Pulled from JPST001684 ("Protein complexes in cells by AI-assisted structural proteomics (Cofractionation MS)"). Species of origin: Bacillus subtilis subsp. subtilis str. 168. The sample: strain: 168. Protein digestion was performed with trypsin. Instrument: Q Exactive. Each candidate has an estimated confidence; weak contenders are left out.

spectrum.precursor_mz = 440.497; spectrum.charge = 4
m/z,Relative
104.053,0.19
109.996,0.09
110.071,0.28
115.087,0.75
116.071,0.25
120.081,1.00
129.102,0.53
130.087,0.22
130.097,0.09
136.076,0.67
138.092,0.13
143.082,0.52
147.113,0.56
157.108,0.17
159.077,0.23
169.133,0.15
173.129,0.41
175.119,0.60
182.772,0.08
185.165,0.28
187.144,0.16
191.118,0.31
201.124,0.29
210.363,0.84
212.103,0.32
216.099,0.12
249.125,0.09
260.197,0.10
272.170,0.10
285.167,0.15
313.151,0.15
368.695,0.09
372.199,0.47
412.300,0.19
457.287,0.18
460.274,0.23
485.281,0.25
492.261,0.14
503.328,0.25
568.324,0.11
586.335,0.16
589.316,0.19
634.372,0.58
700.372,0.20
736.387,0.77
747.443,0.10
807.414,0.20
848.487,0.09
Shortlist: {"RQSITNPNTIMSIKR": 0.99}
Molecular formula: C73H131N25O23S; Intensity explained: 26%; Bond coverage: 10 of 14; Organism: Bacillus subtilis
Fragment assignments:
y1: 175.119
y4: 503.328
y5: 634.372
y6: 747.443
y7: 848.487
b2: 285.167
b3: 372.199
b4: 485.281
b5: 586.335
b6: 700.372
y1-18: 157.108
b5-18: 568.324
a4: 457.287
int TNP: 313.151
imm(M): 104.053